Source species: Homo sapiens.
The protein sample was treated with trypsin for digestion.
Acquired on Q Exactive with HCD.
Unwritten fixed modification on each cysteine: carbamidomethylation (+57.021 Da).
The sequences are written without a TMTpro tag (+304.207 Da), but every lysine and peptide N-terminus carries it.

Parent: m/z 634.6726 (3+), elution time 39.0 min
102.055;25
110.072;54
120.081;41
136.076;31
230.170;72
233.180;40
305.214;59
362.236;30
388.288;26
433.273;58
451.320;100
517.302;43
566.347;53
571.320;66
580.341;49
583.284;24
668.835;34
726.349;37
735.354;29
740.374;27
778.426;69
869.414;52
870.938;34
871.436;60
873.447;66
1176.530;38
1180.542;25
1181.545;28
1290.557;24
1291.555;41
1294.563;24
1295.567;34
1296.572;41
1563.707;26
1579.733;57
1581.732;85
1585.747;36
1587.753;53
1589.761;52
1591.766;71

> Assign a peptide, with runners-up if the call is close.
GAFCEVRPDDK
How sure: near certain, 99%

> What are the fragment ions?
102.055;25 Imm-E
110.072;54 ?
120.081;41 Imm-F
136.076;31 ?
230.170;72 ?
233.180;40 ?
305.214;59 cleaved tag
362.236;30 b1
388.288;26 ?
433.273;58 b2
451.320;100 y1
517.302;43 y6++
566.347;53 y2
571.320;66 ?
580.341;49 b3
583.284;24 ?
668.835;34 b9++
726.349;37 b10++
735.354;29 ?
740.374;27 b4
778.426;69 y4
869.414;52 b5
870.938;34 ?
871.436;60 ?
873.447;66 ?
1176.530;38 ?
1180.542;25 ?
1181.545;28 ?
1290.557;24 ?
1291.555;41 ?
1294.563;24 ?
1295.567;34 ?
1296.572;41 ?
1563.707;26 ?
1579.733;57 ?
1581.732;85 ?
1585.747;36 ?
1587.753;53 ?
1589.761;52 ?
1591.766;71 ?

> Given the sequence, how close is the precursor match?
The theoretical value, m/z 634.6727, yields a relative error of -0.1 ppm.

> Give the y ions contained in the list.
y1, y2, y4 and y6.

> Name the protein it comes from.
Protein O-GlcNAcase (OGA, O60502), residues 875 to 885.

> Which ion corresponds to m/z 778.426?
Identity of m/z 778.426: y4 - the last 4 residues (PDDK), charge 1+.